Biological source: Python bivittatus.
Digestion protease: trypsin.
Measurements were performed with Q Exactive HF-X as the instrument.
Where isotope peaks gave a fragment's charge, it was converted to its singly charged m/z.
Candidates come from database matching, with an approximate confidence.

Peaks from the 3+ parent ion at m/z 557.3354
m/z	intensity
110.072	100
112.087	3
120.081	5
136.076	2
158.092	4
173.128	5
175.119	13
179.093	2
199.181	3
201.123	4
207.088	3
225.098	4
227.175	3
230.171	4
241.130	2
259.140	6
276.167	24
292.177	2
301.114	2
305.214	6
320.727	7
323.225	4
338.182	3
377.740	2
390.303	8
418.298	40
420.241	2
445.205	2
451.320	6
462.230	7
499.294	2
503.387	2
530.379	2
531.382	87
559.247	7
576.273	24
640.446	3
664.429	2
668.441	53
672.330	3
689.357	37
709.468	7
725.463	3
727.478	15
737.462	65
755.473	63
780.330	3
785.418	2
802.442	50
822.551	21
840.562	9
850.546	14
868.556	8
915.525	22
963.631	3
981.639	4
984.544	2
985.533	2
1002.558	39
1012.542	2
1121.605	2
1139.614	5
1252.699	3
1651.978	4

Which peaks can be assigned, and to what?
m/z 110.072: imm. H
m/z 531.382: b2
m/z 737.462: b4-H2O
m/z 755.473: b4
m/z 668.441: b3
m/z 802.442: y7
m/z 418.298: b1
m/z 1002.558: y9
m/z 689.357: y6
m/z 276.167: y2
m/z 576.273: y5
m/z 915.525: y8
m/z 727.478: a4
m/z 850.546: b5-H2O
m/z 175.119: y1
m/z 840.562: a5
m/z 868.556: b5
m/z 390.303: a1
m/z 462.230: y4
m/z 559.247: y5-NH3
m/z 305.214: tag ion
m/z 259.140: y2-NH3
m/z 173.128: int. SI-CO
m/z 1139.614: y10
m/z 981.639: b6
m/z 158.092: y1-NH3
m/z 201.123: int. SI
m/z 225.098: int. HS
m/z 963.631: b6-H2O
m/z 1252.699: y11
m/z 227.175: int. IL
m/z 199.181: int. IL-CO
m/z 672.330: y6-NH3
m/z 640.446: a3
m/z 112.087: imm. R-NH3
m/z 207.088: int. HS-H2O
m/z 338.182: int. LHS
m/z 503.387: a2
m/z 785.418: y7-NH3
m/z 301.114: int. NGE
m/z 984.544: y9-H2O
m/z 1121.605: y10-H2O
m/z 985.533: y9-NH3
m/z 445.205: y4-NH3

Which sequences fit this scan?
- [TMTpro]-ILHSILLNGETR, 0.99

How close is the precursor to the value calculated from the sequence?
The error is -0.2 ppm relative to the theoretical m/z of 557.3355.